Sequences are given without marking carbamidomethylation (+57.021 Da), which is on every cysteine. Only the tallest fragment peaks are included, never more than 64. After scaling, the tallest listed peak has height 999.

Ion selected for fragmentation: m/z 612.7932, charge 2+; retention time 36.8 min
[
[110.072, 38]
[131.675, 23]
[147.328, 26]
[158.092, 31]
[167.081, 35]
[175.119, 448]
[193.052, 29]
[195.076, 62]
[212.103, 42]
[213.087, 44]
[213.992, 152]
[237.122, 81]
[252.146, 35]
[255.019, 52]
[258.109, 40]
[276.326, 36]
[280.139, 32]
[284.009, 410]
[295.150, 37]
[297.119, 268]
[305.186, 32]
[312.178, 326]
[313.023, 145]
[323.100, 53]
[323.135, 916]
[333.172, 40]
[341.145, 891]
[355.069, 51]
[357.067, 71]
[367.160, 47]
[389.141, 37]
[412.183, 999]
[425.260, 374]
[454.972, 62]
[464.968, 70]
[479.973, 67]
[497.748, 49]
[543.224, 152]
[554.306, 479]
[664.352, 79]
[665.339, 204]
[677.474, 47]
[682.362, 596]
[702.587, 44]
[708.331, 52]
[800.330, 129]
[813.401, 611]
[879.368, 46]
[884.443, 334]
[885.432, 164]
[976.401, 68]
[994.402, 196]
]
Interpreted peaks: immonium H at 110.072, y1-17 at 158.092, y1 at 175.119, b2-18 at 195.076, b2 at 213.087, int QE at 258.109, y2-17 at 295.150, y2 at 312.178, b3-18 at 323.135, y5-17(2+) at 333.172, b3 at 341.145, b4 at 412.183, y3 at 425.260, y8-18(2+) at 497.748, b5 at 543.224, y4 at 554.306, y5-18 at 664.352, y5-17 at 665.339, y5 at 682.362, b7 at 800.330, y6 at 813.401, y7 at 884.443
Potential peptides:
1. [Gln->pyro-Glu]-QTQAMQELHR (prob. 0.99)
PTMs: cyclisation to pyroglutamate on the N-terminus
Formula: C50H81N17O17S
Calculated monoisotopic mass: 1223.5717 Da
Protein: GTPase IMAP family member 4 (GIMAP4, Q9NUV9)
Residues whose order the peaks leave open: Q1-T2

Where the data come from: The material is from Homo sapiens. Digestion was done with trypsin. Fragmentation was done with HCD.